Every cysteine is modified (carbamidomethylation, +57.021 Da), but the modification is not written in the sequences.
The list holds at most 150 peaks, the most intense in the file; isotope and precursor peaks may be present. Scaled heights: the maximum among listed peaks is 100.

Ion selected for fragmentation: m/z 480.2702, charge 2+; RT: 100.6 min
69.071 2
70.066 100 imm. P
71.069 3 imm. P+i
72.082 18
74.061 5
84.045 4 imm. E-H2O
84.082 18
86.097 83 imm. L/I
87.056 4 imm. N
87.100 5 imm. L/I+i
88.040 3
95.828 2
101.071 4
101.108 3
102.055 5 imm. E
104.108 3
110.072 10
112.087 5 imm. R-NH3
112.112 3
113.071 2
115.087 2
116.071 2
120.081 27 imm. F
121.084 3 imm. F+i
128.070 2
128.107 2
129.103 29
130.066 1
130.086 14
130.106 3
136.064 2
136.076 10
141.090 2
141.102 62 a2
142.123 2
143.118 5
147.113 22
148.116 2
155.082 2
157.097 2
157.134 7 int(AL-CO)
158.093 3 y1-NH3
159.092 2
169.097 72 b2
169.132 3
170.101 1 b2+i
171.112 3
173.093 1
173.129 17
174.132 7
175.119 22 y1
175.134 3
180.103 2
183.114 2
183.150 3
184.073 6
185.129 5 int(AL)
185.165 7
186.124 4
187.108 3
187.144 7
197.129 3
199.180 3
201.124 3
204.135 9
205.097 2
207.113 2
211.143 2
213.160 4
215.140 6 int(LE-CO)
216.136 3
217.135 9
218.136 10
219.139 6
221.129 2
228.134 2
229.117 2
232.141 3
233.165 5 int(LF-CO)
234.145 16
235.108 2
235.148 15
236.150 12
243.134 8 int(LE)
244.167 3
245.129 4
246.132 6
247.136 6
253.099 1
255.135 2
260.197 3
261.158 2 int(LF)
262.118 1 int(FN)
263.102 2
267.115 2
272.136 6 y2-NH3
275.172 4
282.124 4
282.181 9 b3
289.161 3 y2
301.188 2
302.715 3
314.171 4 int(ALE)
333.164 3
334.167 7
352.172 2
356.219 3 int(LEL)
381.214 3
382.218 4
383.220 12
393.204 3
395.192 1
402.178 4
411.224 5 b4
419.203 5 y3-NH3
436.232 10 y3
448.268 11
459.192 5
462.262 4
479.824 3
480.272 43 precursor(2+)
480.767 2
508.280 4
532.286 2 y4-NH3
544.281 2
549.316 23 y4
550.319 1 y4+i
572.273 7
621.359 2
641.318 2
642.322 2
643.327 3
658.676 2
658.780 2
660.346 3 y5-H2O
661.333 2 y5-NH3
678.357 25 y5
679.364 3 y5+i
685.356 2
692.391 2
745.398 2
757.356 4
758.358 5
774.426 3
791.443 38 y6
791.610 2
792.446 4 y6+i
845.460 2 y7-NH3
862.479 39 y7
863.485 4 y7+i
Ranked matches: {"PALELFNR": "99%"}
Elemental formula: C44H70N12O12 | Theoretical neutral mass: 958.5236 Da | Intensity explained: 57% | Bonds covered: 7 of 7 | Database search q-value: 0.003 | Taxon: Caenorhabditis elegans | Measured neutral mass: 958.526 Da | Order taken from the database: none

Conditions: The study's record names Caenorhabditis elegans and Homo sapiens. Worm lysates were used for GFP-Trap or UV-crosslinked biotinylated-probe mRNA pull-down. Bound proteins were digested on-bead with the iST kit (trypsin) and measured label-free on a Q Exactive HF. Peptides were generated by digestion with trypsin. Fragment spectra were generated by HCD and measured on Q Exactive HF.